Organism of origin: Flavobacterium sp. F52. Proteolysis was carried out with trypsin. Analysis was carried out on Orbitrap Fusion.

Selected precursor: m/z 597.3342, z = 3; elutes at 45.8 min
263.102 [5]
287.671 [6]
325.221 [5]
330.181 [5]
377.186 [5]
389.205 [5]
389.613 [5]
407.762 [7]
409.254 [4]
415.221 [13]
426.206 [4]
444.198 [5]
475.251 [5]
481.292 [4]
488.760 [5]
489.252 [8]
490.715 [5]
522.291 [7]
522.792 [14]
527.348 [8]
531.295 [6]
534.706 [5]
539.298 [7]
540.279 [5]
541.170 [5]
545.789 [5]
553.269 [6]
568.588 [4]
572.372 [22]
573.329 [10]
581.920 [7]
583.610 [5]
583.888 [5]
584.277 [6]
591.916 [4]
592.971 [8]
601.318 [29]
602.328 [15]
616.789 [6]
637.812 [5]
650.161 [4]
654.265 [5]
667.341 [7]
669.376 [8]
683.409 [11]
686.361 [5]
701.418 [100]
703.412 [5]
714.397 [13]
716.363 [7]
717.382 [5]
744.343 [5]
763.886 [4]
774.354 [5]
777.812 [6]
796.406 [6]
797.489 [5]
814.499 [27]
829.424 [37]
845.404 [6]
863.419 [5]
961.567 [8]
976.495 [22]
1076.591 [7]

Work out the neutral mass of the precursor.
1788.981 Da, from (m/z − 1.00728) × 3.

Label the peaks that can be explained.
572.372 (y5+); 701.418 (y6+); 814.499 (y7+); 407.762 (y7++); 961.567 (y8+); 481.292 (y8++); 1076.591 (y9+); 601.318 (b5+); 714.397 (b6+); 829.424 (b7+); 415.221 (b7++); 976.495 (b8+); 488.760 (b8++); 716.363 (b12++); 683.409 (y6-H2O+); 797.489 (y7-NH3+); 263.102 (internal DF)

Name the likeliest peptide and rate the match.
TKEELIDFIENVVLK [99%]

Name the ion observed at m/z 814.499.
m/z 814.499 = y7+; the last 7 residues (IENVVLK), charge 1+.